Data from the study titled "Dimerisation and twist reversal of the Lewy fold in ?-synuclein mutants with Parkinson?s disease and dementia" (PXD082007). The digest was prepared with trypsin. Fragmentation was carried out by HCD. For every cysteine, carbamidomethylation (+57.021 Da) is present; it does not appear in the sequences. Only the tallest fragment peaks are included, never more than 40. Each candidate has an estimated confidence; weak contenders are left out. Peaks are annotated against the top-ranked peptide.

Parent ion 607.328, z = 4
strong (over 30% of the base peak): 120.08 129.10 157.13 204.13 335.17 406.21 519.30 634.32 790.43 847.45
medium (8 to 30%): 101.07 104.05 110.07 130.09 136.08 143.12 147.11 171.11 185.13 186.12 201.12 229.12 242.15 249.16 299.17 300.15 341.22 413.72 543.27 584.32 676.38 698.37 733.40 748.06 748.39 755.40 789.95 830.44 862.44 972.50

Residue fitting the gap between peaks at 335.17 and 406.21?
With a residue mass of 71.04, alanine (A) matches the gap of 71.04.

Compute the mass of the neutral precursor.
2425.283 Da, obtained as 4 × (m/z − 1.00728).

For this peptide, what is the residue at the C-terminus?
K (lysine).

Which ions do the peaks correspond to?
{"101.07": "Q immonium", "104.05": "M immonium", "110.07": "H immonium", "120.08": "F immonium", "129.10": "y1-H2O", "130.09": "y1-NH3", "143.12": "int. LG-CO", "147.11": "y1", "157.13": "a2", "171.11": "int. LG", "185.13": "b2", "186.12": "y2-H2O", "201.12": "int. LD-CO", "204.13": "y2", "229.12": "int. LD", "242.15": "b3", "299.17": "int. GLQ", "300.15": "int. DLA", "335.17": "y3", "406.21": "y4", "519.30": "y5", "634.32": "y6", "676.38": "b12++", "748.06": "y20+++", "748.39": "y20+++ 13C", "790.43": "b14++", "830.44": "y15++", "972.50": "y17++"}

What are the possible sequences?
ALGLQFHSRILDIDNVDLAMGK
Reliability: 0.99

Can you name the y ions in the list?
y1, y2, y3, y4, y5, y6, y15, y17 and y20.

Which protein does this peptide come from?
Mitochondrial import inner membrane translocase subunit TIM44 (TIMM44, O43615), residues 360 to 381.